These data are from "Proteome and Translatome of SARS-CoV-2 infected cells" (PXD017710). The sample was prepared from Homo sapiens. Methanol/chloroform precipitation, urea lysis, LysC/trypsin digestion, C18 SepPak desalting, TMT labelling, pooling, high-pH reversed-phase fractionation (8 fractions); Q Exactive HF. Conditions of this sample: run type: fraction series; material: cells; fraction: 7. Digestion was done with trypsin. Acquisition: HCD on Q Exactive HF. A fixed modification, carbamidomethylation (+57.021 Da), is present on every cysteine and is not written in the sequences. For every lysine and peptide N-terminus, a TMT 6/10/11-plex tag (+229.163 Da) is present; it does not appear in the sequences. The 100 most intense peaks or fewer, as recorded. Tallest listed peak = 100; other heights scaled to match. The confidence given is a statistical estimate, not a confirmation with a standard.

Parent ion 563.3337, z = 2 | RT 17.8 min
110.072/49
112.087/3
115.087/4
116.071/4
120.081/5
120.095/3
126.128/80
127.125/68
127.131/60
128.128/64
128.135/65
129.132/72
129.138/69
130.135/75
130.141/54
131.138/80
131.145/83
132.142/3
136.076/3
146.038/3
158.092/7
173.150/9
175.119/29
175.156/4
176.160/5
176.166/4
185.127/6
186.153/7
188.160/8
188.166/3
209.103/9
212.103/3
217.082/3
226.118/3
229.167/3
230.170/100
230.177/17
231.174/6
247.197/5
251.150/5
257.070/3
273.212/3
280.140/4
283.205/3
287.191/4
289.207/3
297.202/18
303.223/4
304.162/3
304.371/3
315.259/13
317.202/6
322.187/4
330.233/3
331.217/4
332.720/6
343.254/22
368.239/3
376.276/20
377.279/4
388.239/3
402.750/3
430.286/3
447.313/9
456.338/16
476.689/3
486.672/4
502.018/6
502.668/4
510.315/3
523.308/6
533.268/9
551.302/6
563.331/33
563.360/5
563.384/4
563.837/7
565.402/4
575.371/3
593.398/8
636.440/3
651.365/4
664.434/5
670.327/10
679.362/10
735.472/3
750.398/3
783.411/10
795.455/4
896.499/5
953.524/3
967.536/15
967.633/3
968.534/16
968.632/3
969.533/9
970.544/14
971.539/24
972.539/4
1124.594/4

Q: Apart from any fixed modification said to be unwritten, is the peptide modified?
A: No reportable modification.

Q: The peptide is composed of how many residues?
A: Residues: 8.

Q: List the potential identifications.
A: LIHAASER [0.99]

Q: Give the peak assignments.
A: 175.119: y1, 304.162: y2, 533.268: y5, 670.327: y6, 783.411: y7, 343.254: b1, 456.338: b2, 593.398: b3, 664.434: b4, 332.720: b4^2+, 735.472: b5, 368.239: b5^2+, 158.092: y1-NH3, 402.750: b6-H2O^2+, 315.259: a1, 565.402: a3, 636.440: a4, 563.331: prec^2+, 280.140: internal HAA, 322.187: internal IHA, 110.072: imm. H, 112.087: imm. R-NH3, 230.170: whole tag, 126.128: reporter ion, 127.125: reporter ion, 127.131: reporter ion, 128.128: reporter ion, 128.135: reporter ion, 129.132: reporter ion, 129.138: reporter ion, 130.135: reporter ion, 130.141: reporter ion, 131.138: reporter ion, 131.145: reporter ion, 132.142: reporter ion isotope, 231.174: whole tag isotope, 563.837: prec^2+ isotope

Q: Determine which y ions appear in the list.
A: y1, y2, y5, y6 and y7.

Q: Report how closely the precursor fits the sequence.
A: Calculated m/z 563.3325 implies an error of +2.1 ppm.